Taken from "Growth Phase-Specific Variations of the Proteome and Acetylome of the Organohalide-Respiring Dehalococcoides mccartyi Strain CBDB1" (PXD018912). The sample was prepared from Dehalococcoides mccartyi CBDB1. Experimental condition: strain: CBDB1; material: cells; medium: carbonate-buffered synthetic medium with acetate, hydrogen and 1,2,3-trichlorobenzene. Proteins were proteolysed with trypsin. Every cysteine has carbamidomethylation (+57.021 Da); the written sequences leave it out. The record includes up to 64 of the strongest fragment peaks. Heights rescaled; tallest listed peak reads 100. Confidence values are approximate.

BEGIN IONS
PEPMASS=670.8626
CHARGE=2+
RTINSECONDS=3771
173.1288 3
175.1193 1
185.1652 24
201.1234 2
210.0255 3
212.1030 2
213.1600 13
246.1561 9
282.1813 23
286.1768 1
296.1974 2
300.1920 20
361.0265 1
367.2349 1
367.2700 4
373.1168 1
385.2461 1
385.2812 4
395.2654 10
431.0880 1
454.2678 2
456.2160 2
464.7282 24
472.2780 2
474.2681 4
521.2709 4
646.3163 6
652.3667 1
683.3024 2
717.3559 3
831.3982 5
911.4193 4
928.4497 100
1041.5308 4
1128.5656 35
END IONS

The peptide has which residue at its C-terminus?
R (arginine).

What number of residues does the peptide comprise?
Number of residues: 13.

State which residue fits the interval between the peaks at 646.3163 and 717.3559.
It works out to 71.0396, which fits alanine (A) (residue mass 71.0371).

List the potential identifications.
  VISLPNAGDIDAR, 99%

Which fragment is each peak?
y9 = 928.4497, y11 = 1128.5656, y9^2 = 464.7282, a2 = 185.1652, b3-H2O = 282.1813, b3 = 300.1920, b2 = 213.1600, b4-H2O = 395.2654, y2 = 246.1561, y6 = 646.3163, y8 = 831.3982, y10^2 = 521.2709, y10 = 1041.5308, y9-NH3 = 911.4193, y4 = 474.2681, y7 = 717.3559, IS-CO internal = 173.1288, IS internal = 201.1234, y9-NH3^2 = 456.2160, PN internal = 212.1030, y1 = 175.1193

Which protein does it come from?
Small ribosomal subunit protein uS4 (rpsD, Q3ZZP7), residues 183 to 195.